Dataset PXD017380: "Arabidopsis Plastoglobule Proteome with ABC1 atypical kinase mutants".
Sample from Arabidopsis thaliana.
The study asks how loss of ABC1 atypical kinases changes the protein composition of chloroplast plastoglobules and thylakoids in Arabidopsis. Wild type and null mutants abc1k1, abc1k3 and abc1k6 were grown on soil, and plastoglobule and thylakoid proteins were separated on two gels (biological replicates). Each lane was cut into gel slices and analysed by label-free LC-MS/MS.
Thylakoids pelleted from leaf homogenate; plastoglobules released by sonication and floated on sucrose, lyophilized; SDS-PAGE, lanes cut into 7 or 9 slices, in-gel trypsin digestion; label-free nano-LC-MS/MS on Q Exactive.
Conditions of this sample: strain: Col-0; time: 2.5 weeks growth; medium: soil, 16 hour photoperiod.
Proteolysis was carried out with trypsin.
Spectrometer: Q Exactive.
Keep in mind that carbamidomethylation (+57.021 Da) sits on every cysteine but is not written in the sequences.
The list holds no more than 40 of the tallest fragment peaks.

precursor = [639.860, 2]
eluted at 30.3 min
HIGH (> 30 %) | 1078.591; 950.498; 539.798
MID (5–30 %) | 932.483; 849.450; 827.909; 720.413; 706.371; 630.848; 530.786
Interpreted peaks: 720.413 [y6]; 849.450 [y7 +E]; 950.498 [y8 +T]; 1078.591 [y9 +K]; 539.798 [y9^2]; 706.371 [b6]; 932.483 [y8-18]; 630.848 [parent-18^2]
Proposed peptide: SLKTEFQNLAK
Est. probability: 99%
Calculated mass: 1277.6980 Da | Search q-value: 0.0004